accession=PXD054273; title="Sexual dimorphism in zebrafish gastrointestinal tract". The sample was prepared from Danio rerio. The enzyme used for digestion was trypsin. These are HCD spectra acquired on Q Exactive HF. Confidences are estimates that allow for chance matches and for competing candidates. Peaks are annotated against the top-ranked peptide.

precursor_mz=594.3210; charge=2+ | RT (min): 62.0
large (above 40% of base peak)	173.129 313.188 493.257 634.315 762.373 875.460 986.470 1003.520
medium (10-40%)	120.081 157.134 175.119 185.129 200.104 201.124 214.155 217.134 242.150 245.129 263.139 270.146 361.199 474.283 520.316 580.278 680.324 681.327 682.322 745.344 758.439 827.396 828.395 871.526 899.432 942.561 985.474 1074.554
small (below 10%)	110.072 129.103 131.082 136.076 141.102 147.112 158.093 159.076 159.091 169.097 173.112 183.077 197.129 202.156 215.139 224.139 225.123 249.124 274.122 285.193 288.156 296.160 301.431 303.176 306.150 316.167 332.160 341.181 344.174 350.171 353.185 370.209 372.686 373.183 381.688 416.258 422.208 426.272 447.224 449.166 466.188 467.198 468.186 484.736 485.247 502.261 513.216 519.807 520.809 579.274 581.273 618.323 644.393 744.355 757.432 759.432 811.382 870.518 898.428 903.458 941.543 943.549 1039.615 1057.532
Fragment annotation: y1 = 175.119, y2 = 361.199, y3 = 474.283, y4 = 634.315, y5 = 762.373, y5^2 = 381.688, y6 = 875.460, y7 = 1003.520, y7^2 = 502.261, y8 = 1074.554, b2 = 185.129, b3 = 313.188, b4 = 426.272, y1-NH3 = 158.093, y2-NH3 = 344.174, y5-NH3 = 745.344, y8-NH3 = 1057.532, b3-NH3 = 296.160, a2 = 157.134, a3 = 285.193, internal AQ = 200.104, internal QL-CO = 214.155, internal QL = 242.150, internal C[+57.0215]L = 274.122, internal QLQ = 370.209, immonium W = 159.091
Call: LAQLQC[+57.0215]LWR - confident, 99%
Elemental formula: C53H86N16O13S
Intensity explained: 42%
Bonds covered: 8 of 8
Protein's organism: Danio rerio
Observed mass: 1186.627 Da
Residues whose order the peaks leave open: none